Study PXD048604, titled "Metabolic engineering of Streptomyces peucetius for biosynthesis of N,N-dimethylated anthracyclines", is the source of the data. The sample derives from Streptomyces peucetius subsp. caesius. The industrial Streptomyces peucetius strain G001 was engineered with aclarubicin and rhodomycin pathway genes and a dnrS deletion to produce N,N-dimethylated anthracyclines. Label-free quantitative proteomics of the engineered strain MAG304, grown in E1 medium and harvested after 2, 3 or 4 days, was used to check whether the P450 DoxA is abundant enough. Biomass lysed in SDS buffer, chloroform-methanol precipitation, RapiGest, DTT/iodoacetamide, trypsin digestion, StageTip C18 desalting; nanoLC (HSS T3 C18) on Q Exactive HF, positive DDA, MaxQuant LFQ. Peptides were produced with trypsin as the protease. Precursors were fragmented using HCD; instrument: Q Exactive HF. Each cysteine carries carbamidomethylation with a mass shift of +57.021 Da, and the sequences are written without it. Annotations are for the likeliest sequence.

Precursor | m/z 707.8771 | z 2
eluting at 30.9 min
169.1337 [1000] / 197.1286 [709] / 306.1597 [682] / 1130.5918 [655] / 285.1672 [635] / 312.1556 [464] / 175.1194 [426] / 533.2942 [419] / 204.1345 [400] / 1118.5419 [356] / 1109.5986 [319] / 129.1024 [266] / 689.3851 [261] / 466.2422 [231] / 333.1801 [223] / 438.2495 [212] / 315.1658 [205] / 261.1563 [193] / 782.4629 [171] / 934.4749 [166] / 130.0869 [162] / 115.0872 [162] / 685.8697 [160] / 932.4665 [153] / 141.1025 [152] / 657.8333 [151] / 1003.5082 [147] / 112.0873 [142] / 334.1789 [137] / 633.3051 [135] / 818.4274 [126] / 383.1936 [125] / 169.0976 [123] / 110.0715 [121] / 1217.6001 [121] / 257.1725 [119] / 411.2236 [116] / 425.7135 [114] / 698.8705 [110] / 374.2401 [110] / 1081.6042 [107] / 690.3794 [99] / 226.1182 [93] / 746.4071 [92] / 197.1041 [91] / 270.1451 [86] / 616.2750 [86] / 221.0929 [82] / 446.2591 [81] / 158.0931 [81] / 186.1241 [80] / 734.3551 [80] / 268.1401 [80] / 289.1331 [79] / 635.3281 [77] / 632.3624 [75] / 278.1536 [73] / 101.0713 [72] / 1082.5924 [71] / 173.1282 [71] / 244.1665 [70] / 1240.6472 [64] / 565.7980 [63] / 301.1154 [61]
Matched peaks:
  175.1194 y1
  306.1597 y2
  633.3051 y5
  734.3551 y6
  934.4749 y8
  1130.5918 y10
  565.7980 y10++
  285.1672 b3
  782.4629 b8
  1109.5986 b11
  1240.6472 b12
  158.0931 y1-NH3
  289.1331 y2-NH3
  616.2750 y5-NH3
  635.3281 y11-NH3++
  268.1401 b3-NH3
  101.0713 a2
  257.1725 a3
  1081.6042 a11
  698.8705 p-H2O++
  112.0873 imm. R-NH3
Rank 1: AGRPVSLTPTEMR (firm, 99%)
Modifications: none; Explained intensity: 35%; Cleavages seen: 6 of 12; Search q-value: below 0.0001; Taxon: Streptomyces peucetius; Measured neutral mass: 1413.740 Da; Order not fixed by the main ion series: A1-R3, P4-V5, S6-L7, P9-E11